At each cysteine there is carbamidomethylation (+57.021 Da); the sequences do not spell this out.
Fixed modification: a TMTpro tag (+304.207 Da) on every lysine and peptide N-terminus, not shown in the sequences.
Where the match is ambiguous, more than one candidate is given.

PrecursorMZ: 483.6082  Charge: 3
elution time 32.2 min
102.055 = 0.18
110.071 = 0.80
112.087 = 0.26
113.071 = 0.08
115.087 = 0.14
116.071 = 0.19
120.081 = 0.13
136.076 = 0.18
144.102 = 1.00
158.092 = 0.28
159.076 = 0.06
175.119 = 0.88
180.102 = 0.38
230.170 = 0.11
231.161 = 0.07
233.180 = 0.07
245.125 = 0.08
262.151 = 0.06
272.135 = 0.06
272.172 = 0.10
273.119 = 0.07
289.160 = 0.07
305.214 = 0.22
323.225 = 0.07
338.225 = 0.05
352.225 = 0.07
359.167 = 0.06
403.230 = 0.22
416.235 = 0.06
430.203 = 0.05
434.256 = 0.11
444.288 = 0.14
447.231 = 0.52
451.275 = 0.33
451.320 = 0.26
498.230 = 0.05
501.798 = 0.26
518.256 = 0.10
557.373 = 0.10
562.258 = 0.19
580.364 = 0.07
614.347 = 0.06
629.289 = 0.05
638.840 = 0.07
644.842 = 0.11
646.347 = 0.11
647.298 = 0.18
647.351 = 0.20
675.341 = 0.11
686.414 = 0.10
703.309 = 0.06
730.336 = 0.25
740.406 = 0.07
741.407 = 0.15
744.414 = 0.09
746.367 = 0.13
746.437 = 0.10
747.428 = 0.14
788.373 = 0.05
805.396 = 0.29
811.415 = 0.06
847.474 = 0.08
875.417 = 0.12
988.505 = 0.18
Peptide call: RLEALDANSR (secure, 99%)
Modifications: only the fixed ones
Elemental formula: C54[13C]7H106N18[15N]2O20
Theoretical neutral mass: 1447.8068 Da
Error: -2.8 ppm
Backbone bonds with an ion: 8 of 9
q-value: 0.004
Protein: Clathrin light chain A (CLTA, P09496)
Organism: Homo sapiens
Cleavage: one end was not made by the enzyme
Residues the ladder does not order: A7-N8
Fragment ions:
102.055 = 0.18 "imm. E"
110.071 = 0.80 "none"
112.087 = 0.26 "imm. R-NH3"
113.071 = 0.08 "none"
115.087 = 0.14 "none"
116.071 = 0.19 "none"
120.081 = 0.13 "none"
136.076 = 0.18 "none"
144.102 = 1.00 "none"
158.092 = 0.28 "y1-NH3"
159.076 = 0.06 "none"
175.119 = 0.88 "y1"
180.102 = 0.38 "none"
230.170 = 0.11 "none"
231.161 = 0.07 "b1 2+"
233.180 = 0.07 "none"
245.125 = 0.08 "y2-NH3"
262.151 = 0.06 "y2"
272.135 = 0.06 "none"
272.172 = 0.10 "none"
273.119 = 0.07 "y5-NH3 2+"
289.160 = 0.07 "none"
305.214 = 0.22 "intact tag"
323.225 = 0.07 "none"
338.225 = 0.05 "none"
352.225 = 0.07 "b3 2+"
359.167 = 0.06 "y3-NH3"
403.230 = 0.22 "none"
416.235 = 0.06 "none"
430.203 = 0.05 "y4-NH3"
434.256 = 0.11 "none"
444.288 = 0.14 "b5 2+"
447.231 = 0.52 "y4"
451.275 = 0.33 "none"
451.320 = 0.26 "none"
498.230 = 0.05 "none"
501.798 = 0.26 "b6 2+"
518.256 = 0.10 "none"
557.373 = 0.10 "b2-NH3"
562.258 = 0.19 "y5"
580.364 = 0.07 "none"
614.347 = 0.06 "none"
629.289 = 0.05 "none"
638.840 = 0.07 "none"
644.842 = 0.11 "none"
646.347 = 0.11 "none"
647.298 = 0.18 "none"
647.351 = 0.20 "none"
675.341 = 0.11 "y6"
686.414 = 0.10 "b3-NH3"
703.309 = 0.06 "none"
730.336 = 0.25 "none"
740.406 = 0.07 "none"
741.407 = 0.15 "none"
744.414 = 0.09 "none"
746.367 = 0.13 "none"
746.437 = 0.10 "none"
747.428 = 0.14 "none"
788.373 = 0.05 "none"
805.396 = 0.29 "none"
811.415 = 0.06 "none"
847.474 = 0.08 "none"
875.417 = 0.12 "y8"
988.505 = 0.18 "y9"

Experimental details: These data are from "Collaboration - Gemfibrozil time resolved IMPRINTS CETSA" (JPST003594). Organism(s): Homo sapiens. Sample details: strain: PC3; fraction: 7. Proteins were proteolysed with trypsin. MS2 spectra: HCD, acquired on Q Exactive.